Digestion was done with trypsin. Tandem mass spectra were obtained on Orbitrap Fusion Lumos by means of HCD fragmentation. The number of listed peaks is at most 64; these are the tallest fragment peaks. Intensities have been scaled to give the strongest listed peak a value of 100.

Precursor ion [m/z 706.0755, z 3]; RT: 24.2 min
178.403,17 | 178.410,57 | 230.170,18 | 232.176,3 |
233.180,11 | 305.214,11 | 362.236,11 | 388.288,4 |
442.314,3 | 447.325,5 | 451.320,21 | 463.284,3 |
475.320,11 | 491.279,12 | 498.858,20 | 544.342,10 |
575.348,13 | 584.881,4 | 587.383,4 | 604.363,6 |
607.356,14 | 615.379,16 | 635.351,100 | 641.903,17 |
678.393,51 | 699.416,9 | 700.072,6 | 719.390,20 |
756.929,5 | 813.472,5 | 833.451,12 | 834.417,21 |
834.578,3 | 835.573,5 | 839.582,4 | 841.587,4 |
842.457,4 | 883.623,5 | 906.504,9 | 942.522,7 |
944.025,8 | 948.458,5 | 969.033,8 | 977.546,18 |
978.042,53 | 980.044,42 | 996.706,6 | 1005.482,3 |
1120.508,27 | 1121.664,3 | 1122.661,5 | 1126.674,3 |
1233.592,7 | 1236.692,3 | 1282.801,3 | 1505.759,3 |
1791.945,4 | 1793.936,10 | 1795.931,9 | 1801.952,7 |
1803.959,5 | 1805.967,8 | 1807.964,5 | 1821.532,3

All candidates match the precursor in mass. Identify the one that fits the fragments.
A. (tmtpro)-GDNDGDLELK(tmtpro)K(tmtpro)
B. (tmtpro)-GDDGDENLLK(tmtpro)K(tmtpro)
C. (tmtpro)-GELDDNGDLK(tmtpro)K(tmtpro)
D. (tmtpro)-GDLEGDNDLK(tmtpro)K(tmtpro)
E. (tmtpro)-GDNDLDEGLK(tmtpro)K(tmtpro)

Candidate C, (tmtpro)-GELDDNGDLK(tmtpro)K(tmtpro). The number of matched b and y ions is 9 for A, 9 for B, 21 for C, 12 for D and 9 for E.

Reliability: very strong, 99%
Fragment ions:
305.214 → cleaved tag
362.236 → b1
442.314 → y2^2
451.320 → y1
463.284 → a2
491.279 → b2
498.858 → y3^2
584.881 → y5^2
604.363 → b3
641.903 → y6^2
699.416 → y7^2
700.072 → precursor-H2O^3
719.390 → b4
756.929 → y8^2
813.472 → y9^2
833.451 → b10^2
834.417 → b5
883.623 → y2
948.458 → b6
996.706 → y3
1005.482 → b7
1120.508 → b8
1233.592 → b9
1282.801 → y6